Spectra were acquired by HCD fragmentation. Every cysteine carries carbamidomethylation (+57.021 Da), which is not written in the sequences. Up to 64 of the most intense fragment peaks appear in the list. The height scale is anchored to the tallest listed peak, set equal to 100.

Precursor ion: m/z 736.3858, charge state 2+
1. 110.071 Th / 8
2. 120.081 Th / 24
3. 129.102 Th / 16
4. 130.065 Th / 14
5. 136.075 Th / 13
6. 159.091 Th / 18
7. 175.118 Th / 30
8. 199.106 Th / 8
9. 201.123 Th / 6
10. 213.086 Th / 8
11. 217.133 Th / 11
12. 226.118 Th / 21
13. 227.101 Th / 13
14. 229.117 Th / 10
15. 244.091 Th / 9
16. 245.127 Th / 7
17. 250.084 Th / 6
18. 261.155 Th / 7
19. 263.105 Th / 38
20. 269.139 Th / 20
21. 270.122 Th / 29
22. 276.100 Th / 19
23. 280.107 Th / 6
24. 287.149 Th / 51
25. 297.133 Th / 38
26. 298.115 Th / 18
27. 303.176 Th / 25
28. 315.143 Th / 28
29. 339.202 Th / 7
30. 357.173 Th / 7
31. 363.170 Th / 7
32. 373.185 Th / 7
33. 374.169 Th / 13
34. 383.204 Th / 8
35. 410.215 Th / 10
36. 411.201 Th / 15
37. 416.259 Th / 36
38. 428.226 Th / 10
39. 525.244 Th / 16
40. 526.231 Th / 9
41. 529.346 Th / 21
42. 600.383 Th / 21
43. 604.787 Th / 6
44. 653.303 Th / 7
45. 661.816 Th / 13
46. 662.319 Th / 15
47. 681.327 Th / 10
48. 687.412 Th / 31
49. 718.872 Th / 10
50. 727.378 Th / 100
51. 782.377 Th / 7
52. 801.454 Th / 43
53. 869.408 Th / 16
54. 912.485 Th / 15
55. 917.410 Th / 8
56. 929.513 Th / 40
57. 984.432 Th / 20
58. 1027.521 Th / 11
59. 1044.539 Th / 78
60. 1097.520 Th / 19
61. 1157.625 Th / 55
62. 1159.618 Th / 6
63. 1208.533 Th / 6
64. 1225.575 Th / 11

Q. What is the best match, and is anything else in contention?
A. QWIDQNSALLQR
Confidence: 0.99

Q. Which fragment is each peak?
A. W immonium at 159.091 | y1+ at 175.118 | internal-ID-CO at 201.123 | internal-ID at 229.117 | internal-DQ at 244.091 | a2+ at 287.149 | b2-H2O+ at 297.133 | b2-NH3+ at 298.115 | y2+ at 303.176 | b2+ at 315.143 | internal-IDQ at 357.173 | b3-H2O+ at 410.215 | b3-NH3+ at 411.201 | y3+ at 416.259 | b3+ at 428.226 | b4-H2O+ at 525.244 | b4-NH3+ at 526.231 | y4+ at 529.346 | y5+ at 600.383 | b5-H2O+ at 653.303 | y6+ at 687.412 | precursor-H2O++ at 727.378 | y7+ at 801.454 | y8-NH3+ at 912.485 | y8+ at 929.513 | y9-NH3+ at 1027.521 | y9+ at 1044.539 | y10+ at 1157.625

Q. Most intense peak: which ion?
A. m/z 727.378 is due to precursor-H2O++, that is, the whole peptide after loss of water.

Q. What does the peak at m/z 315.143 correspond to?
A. m/z 315.143 is labelled b2+, which refers to the first 2 residues (QW), charge 1+.

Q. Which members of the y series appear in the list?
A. y1, y2, y3, y4, y5, y6, y7, y8, y9 and y10.